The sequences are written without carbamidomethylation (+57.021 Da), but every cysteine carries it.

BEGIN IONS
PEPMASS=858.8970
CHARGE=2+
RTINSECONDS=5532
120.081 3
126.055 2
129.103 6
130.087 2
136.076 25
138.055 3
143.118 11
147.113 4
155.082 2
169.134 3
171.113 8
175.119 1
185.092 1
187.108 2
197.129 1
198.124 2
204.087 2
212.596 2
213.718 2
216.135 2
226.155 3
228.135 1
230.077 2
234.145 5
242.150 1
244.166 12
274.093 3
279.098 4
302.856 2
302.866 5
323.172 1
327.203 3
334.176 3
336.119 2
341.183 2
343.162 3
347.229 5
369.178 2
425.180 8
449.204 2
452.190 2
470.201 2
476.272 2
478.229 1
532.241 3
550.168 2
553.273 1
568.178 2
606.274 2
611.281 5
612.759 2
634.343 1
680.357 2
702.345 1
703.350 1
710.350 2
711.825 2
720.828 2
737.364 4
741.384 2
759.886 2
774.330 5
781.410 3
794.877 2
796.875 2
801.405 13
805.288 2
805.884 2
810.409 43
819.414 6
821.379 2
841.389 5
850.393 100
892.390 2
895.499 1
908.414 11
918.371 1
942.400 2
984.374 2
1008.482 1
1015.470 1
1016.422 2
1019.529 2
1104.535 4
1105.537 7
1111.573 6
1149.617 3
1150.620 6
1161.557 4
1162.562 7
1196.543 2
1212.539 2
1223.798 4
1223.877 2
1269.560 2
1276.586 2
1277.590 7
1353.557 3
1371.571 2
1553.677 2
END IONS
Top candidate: EDRS(ph)PSAIFSAELSK (very strong)
Mods: phosphorylation on S4 | Chemical formula: C70H114N19O29P | Calculated monoisotopic mass: 1715.7767 Da | Explained intensity: 9% | Cleavages seen: 7 of 14 | From protein: Reticulon-4 (RTN4, Q9NQC3) | Protein positions: 988-1002 | Species: Homo sapiens | Observed mass: 1715.779 Da | Order taken from the database: E1-S4, P5-I8, S10-A11
What each peak is:
147.113,y1
234.145,y2
347.229,y3
476.272,y4
634.343,y6
781.410,y7
1149.617,y11
568.178,b4
129.103,y1-18
130.087,y1-17
216.135,y2-18
470.201,b4-98
550.168,b4-18
805.288,b7-18
918.371,b8-18
120.081,Imm-F

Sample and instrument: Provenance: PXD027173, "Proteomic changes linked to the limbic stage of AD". Organism of origin: Homo sapiens. Recorded for this sample: material: brain tissue, entorhinal cortex; clinical group: Alzheimer's disease (Braak stage III-IV); extract: Fe(III)-IMAC phosphopeptide enrichment. Cleavage enzyme: trypsin. Instrument: Q Exactive HF (fragmentation by HCD).